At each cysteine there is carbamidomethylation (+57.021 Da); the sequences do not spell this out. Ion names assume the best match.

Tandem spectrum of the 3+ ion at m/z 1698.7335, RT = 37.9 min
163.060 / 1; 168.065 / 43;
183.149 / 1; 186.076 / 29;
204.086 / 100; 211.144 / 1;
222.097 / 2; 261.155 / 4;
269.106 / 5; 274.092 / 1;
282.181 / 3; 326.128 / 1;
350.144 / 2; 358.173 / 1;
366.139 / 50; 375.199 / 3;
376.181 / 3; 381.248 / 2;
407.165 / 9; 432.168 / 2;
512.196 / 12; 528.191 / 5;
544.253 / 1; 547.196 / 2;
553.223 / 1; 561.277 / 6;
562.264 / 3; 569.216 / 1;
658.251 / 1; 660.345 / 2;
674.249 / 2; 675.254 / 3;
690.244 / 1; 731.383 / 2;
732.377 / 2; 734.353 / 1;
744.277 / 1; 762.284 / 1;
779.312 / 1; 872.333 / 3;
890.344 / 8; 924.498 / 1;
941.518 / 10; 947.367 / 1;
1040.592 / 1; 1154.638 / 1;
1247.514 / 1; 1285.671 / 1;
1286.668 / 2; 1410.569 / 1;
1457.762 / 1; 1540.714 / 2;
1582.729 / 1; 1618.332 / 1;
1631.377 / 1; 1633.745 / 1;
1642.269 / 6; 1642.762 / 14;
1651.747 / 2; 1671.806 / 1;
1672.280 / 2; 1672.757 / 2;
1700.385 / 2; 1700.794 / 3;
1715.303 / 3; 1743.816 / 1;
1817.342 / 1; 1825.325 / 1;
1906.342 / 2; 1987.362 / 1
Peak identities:
204.086 → HexNAc oxonium
366.139 → HexHexNAc oxonium
168.065 → HexNAc-2H2O oxonium
186.076 → HexNAc-H2O oxonium
1642.762 → Y1++ isotope
512.196 → HexHexNAcFuc oxonium
941.518 → y9
890.344 → b7
1642.269 → Y1++
561.277 → y5
269.106 → b2
528.191 → Hex2HexNAc oxonium
261.155 → y3
872.333 → b7-H2O
675.254 → b5
282.181 → internal PIA
1715.303 → Y1+Fuc++
375.199 → y4
731.383 → y7
432.168 → b3
547.196 → b4
660.345 → y6
1286.668 → y12 isotope
381.248 → internal VPIA
1540.714 → Y0++
358.173 → y4-NH3
183.149 → internal PI-CO
762.284 → b6
1457.762 → y14
1285.671 → y12
544.253 → y5-NH3
734.353 → internal PPYYNV
211.144 → internal PI
1410.569 → b11
1154.638 → y11
1040.592 → y10
924.498 → y9-NH3
744.277 → b6-H2O
1247.514 → b10
ID: MHYDQSQPPYYN(HexNAc6Hex4Fuc1)VTAMNVPIAVWNGGK as its M+1 isotope [highly likely]
PTMs: an N-glycan of composition HexNAc6Hex4Fuc1 on N12 | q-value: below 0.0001 | Measured neutral mass: 5093.179 Da (M+1 peak)

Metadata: Digestion of the proteins employed trypsin. Fragmentation: HCD.